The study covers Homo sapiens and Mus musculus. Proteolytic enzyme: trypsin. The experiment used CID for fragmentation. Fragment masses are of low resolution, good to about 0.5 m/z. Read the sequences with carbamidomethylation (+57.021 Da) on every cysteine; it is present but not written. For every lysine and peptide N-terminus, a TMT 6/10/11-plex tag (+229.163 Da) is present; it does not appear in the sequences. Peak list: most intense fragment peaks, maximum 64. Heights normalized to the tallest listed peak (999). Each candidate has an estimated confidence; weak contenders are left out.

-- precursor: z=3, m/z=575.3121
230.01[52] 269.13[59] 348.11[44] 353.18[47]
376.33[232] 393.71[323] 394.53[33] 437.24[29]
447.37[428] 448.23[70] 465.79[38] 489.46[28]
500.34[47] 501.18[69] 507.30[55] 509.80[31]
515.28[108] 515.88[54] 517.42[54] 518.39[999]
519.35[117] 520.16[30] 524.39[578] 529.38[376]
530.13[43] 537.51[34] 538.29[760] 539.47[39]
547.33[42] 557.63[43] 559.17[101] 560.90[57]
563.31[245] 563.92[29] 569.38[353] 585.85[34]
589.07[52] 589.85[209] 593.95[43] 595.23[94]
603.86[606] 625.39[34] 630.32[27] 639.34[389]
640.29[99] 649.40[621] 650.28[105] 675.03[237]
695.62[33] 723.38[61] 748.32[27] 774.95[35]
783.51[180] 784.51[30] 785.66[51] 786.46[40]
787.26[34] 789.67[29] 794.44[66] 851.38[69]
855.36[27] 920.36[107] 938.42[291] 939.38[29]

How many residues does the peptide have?
12 residues long.

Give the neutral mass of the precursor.
It comes to 1722.914 Da, via (m/z − 1.00728) × 3.

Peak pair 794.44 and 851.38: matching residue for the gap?
gap=56.94; residue=glycine (G); residue mass=57.02

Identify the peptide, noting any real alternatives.
TYTQAGSHMAAK
ID confidence: 99%

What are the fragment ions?
m/z 376.33: y1
m/z 447.37: y2
m/z 518.39: y3
m/z 649.40: y4
m/z 393.71: y5++
m/z 437.24: y6++
m/z 465.79: y7++
m/z 723.38: b4
m/z 794.44: b5
m/z 851.38: b6
m/z 938.42: b7
m/z 538.29: b8++
m/z 603.86: b9++
m/z 639.34: b10++
m/z 675.03: b11++
m/z 920.36: b7-H2O
m/z 529.38: b8-H2O++
m/z 569.38: parent-H2O+++
m/z 448.23: y2 13C
m/z 519.35: y3 13C
m/z 650.28: y4 13C
m/z 939.38: b7 13C